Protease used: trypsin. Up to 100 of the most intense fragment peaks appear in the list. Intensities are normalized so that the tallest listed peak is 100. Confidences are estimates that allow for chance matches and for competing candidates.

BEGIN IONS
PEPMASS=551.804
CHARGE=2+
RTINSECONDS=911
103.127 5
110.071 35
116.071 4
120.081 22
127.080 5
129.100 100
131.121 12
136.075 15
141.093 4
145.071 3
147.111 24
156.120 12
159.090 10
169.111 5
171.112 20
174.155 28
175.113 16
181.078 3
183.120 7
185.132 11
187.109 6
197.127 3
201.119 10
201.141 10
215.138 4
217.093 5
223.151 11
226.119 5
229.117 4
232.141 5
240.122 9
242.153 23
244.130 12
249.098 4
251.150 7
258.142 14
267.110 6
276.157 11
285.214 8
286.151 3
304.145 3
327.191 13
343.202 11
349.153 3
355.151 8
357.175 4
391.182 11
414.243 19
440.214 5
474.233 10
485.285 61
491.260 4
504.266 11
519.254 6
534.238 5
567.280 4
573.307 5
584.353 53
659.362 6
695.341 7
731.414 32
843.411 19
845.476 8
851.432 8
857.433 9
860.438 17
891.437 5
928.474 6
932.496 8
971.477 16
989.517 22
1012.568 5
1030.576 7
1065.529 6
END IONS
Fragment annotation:
y4	414.243
y5	485.285
y6	584.353
y7	731.414
y8	845.476
y9	932.496
y10	989.517
b2	171.112
b3	258.142
b5	519.254
b10	928.474
a5	491.260
F immonium	120.081
Candidate: LGSNFVAAPAR
Assignment confidence: 99%
PTMs: none
Formula: C49H79N15O14
Intensity explained: 30%
Residues the ladder does not order: A8-A10